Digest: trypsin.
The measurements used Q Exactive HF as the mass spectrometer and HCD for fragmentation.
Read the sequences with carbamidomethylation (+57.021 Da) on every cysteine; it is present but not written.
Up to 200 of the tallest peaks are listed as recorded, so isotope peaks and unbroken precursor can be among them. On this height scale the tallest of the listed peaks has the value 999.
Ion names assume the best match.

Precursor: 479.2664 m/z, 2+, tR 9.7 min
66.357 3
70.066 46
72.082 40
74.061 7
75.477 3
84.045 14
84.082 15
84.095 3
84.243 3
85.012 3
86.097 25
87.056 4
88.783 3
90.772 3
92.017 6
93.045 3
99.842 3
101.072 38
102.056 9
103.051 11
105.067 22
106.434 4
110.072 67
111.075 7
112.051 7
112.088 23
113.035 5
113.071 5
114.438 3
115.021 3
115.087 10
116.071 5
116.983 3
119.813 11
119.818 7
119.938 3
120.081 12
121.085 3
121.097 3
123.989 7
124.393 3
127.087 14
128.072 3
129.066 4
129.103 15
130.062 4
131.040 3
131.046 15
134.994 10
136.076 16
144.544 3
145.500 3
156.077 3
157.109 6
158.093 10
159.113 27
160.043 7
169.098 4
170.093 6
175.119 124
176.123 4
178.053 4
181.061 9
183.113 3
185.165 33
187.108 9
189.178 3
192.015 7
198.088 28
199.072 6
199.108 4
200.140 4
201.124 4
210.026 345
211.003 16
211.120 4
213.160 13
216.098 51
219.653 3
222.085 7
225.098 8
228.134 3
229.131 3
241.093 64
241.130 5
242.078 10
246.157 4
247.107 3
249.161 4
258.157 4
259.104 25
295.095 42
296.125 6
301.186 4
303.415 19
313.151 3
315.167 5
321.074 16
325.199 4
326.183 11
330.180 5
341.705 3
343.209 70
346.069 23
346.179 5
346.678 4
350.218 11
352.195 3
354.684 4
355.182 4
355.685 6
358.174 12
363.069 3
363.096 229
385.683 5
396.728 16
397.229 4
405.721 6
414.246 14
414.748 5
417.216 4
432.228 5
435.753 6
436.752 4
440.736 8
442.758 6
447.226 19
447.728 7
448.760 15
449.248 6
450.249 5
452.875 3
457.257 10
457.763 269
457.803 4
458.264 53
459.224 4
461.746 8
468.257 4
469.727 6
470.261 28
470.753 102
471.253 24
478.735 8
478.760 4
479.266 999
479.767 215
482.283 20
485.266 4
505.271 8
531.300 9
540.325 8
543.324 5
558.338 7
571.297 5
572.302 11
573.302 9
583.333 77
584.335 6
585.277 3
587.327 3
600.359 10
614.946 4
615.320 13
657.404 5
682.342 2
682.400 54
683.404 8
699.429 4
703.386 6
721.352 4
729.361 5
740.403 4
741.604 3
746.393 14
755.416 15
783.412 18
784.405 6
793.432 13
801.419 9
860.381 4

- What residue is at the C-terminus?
  Arginine (R)

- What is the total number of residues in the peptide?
  Length: 8 residues.

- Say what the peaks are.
  y1 175.119
y2 246.157
y3 343.209
y5 600.359
y6 699.429
y6^2+ 350.218
y7^2+ 414.246
b1 131.046
b2 259.104
b3 358.174
b4 459.224
b5 615.320
b7 783.412
y1-H2O 157.109
y1-NH3 158.093
y2-NH3 229.131
y3-H2O 325.199
y3-NH3 326.183
y4-NH3 482.283
y5-NH3 583.333
y6-NH3 682.400
y6-NH3^2+ 341.705
b2-H2O 241.093
b2-NH3 242.078
a1 103.051
a3 330.180
a5 587.327
a7 755.416
prec-H2O^2+ 470.261
prec-NH3^2+ 470.753
prec^2+ 479.266
imm. P 70.066
imm. V 72.082
imm. T 74.061
imm. Q-NH3 84.045
imm. Q 101.072
imm. R-NH3 112.088
y1 13C 176.123
y7^2+ 13C 414.748
prec-NH3^2+ 13C 471.253
prec^2+ 13C 479.767
y5-NH3 13C 584.335
y6-NH3 13C 683.404

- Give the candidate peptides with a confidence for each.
  1) [Carbamyl]-SQVTRPAR 90%

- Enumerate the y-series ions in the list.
  y1, y2, y3, y5, y6 and y7.